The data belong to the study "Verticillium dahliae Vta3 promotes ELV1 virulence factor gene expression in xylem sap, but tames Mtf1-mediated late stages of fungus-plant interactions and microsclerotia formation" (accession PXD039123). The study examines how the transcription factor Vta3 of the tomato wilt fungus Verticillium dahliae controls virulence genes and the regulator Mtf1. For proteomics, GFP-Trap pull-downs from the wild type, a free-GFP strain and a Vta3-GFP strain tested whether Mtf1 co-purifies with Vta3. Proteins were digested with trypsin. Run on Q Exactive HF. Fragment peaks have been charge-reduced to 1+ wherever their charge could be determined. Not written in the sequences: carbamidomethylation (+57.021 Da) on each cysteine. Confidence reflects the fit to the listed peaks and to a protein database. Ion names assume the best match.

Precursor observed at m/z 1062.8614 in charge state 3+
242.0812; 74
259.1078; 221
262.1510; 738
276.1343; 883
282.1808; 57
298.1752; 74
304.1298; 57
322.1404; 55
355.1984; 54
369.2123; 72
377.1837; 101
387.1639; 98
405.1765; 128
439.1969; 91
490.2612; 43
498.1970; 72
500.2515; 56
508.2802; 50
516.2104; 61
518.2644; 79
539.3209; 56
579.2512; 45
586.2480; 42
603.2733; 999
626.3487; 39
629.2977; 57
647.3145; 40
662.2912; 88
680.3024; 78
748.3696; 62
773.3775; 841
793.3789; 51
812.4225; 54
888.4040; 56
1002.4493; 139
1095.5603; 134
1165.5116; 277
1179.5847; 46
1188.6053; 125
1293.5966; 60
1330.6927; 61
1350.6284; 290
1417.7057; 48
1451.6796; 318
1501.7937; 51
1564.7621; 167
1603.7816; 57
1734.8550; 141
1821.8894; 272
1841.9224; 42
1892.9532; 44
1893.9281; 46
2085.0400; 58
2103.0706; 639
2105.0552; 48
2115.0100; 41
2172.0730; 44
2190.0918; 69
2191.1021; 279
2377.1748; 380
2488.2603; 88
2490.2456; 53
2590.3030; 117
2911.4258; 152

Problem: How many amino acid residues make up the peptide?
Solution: The peptide is 29 residues long.

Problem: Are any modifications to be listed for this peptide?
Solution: No, there is none to report.

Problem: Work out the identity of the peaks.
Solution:
  259.1078 b2-NH3
  262.1510 y2
  276.1343 b2
  282.1808 int. PLA
  298.1752 int. SPL
  304.1298 int. YGT-H2O
  322.1404 int. YGT
  369.2123 int. SPLA
  377.1837 y3
  439.1969 b3
  539.3209 int. PLASGL
  579.2512 b5-H2O
  586.2480 y5-NH3
  603.2733 y5
  647.3145 y11^2
  680.3024 b6-H2O
  773.3775 y7
  793.3789 b7-H2O
  888.4040 y8
  1002.4493 y9
  1095.5603 y21^2
  1165.5116 y10
  1179.5847 y22-H2O^2
  1188.6053 y22^2
  1293.5966 y11
  1350.6284 y12
  1451.6796 y13
  1564.7621 y14
  1734.8550 y16
  1821.8894 y17
  1892.9532 y18
  2085.0400 y20-H2O
  2103.0706 y20
  2172.0730 y21-H2O
  2190.0918 y21
  2590.3030 y24
  2911.4258 y27

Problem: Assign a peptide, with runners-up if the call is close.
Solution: FQYGTTIWSPLASGLLTGKYNDGIPEDSR (99%)

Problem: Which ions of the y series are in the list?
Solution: y2, y3, y5, y7, y8, y9, y10, y11, y12, y13, y14, y16, y17, y18, y20, y21, y22, y24 and y27.

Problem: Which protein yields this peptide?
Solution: NADP-dependent oxidoreductase domain-containing protein (VDGE_10201, A0A366PNJ9), residues 215 to 243 (not unique: other genes encoding it, 1).

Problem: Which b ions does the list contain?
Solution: b2 and b3.

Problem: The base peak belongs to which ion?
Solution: Peak at m/z 603.2733, assigned y5: the last 5 residues (PEDSR), charge 1+.